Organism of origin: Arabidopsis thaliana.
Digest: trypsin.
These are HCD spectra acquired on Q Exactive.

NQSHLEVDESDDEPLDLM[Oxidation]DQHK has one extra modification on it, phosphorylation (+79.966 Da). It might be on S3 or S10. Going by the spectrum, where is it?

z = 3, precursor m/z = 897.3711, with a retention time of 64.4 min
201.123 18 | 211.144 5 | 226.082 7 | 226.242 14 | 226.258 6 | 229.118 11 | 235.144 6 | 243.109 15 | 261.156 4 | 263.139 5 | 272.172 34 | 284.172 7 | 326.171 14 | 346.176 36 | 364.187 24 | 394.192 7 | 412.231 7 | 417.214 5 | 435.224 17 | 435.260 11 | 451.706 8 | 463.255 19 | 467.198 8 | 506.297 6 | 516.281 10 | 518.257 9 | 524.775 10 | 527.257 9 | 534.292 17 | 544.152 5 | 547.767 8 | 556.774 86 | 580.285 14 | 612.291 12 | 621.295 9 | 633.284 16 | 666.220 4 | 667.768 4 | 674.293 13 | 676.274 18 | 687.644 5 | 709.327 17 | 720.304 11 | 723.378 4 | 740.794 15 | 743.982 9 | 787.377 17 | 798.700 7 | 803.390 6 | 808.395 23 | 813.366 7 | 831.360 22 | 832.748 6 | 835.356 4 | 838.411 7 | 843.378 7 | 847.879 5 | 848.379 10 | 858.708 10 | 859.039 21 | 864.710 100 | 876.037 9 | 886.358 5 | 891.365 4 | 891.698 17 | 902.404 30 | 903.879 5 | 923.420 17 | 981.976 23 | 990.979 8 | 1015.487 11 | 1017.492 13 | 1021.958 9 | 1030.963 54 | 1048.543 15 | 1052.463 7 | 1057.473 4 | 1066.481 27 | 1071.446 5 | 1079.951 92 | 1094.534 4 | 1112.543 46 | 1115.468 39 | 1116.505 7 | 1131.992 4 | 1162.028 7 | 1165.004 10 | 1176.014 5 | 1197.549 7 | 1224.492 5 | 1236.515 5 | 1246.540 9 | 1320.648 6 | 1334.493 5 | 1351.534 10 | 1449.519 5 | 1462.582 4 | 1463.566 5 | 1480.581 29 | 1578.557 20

The fragment evidence, b6 at 709.327, b7 at 808.395 and b8 at 923.420, agrees with S10 but not with S3. It sits on S10: NQSHLEVDES[Phospho]DDEPLDLM[Oxidation]DQHK.

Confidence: 0.99
Annotated peaks:
prec-H3PO4+++	864.710
y9++	556.774
y9	1112.543
y7	902.404
b13-H3PO4	1480.581
b7	808.395
b13	1578.557
b12-H3PO4++	676.274
internal-EV-CO	201.123
b8	923.420
b6	709.327
prec-NH3+++	891.698
y6	787.377
b2	243.109
y9-CH4SO	1048.543
b13-H3PO4++	740.794
b5	580.285
internal-PLD	326.171
y5	674.293
y10-H2O++	612.291
y8	1015.487
internal-EV	229.118
b12-H3PO4	1351.534
y9-CH4SO++	524.775
prec-CH4SO+++	876.037
y10++	621.295
y4	527.257
y7++	451.706
b4	467.198
y9-H2O++	547.767
b2-NH3	226.082
y2	284.172
y3	412.231
b9	1052.463
y6++	394.192
b11	1334.493
y20++	1224.492
b12	1449.519
internal-PL	211.144
b11-H3PO4	1236.515
y9-H2O	1094.534
y6-CH4SO	723.378
y14-H3PO4++	835.356
y19-H3PO4++	1131.992
prec-H2O+++	891.365